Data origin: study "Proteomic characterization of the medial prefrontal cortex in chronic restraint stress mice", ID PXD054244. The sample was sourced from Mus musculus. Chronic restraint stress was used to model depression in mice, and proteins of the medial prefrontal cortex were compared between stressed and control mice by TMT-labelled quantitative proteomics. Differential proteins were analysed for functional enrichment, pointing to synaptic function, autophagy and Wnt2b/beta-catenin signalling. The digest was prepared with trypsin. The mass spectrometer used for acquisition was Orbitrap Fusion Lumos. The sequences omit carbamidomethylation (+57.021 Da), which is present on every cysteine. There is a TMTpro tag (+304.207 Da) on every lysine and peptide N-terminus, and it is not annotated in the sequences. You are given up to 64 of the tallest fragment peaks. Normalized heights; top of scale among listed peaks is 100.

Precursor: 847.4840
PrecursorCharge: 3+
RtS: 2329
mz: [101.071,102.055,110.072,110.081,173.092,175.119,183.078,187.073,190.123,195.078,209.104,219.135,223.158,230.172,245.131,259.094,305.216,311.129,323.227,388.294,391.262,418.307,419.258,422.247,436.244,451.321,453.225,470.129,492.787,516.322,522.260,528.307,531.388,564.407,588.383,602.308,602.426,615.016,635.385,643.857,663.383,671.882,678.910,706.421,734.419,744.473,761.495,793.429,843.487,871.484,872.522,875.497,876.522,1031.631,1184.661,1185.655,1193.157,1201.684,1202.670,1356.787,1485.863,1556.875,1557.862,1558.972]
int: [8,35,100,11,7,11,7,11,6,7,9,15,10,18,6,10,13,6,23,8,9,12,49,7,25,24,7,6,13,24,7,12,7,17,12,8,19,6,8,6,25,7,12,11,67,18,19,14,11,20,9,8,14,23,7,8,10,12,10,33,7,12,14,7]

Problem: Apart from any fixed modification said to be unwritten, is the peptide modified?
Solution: No reportable modification.

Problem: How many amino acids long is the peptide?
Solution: Number of residues: 18.

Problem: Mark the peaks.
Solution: 175.119 (y1 +R); 761.495 (y4 +PGK); 1031.631 (y7 +AAQ); 516.322 (y7^2); 1356.787 (y10 +PLD); 678.910 (y10^2); 1485.863 (y11 +E); 1556.875 (y12 +A); 419.258 (b1 +N); 663.383 (b3 +PF); 734.419 (b4 +A); 871.484 (b5 +H); 436.244 (b5^2); 492.787 (b6^2 +L); 528.307 (b7^2 +A); 1184.661 (b8 +E); 744.473 (y4-NH3); 872.522 (y5-NH3); 391.262 (a1); 635.385 (a3); 706.421 (a4); 843.487 (a5); 187.073 (internal-DA); 209.104 (internal-AH); 245.131 (internal-PF); 453.225 (internal-PFAH); 101.071 (imm. Q); 102.055 (imm. E); 110.072 (imm. H); 305.216 (whole tag); 1185.655 (b8 isotope)

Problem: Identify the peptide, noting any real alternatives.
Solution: NPFAHLAEPLDAAQPGKR (confidence 99%)

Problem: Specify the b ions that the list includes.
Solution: b1, b3, b4, b5, b6, b7 and b8.

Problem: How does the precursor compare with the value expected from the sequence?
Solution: Against the calculated m/z of 847.4792, the error is +5.7 ppm.

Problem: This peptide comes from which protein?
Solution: Cytoplasmic aconitate hydratase (Aco1, P28271), residues 3 to 20.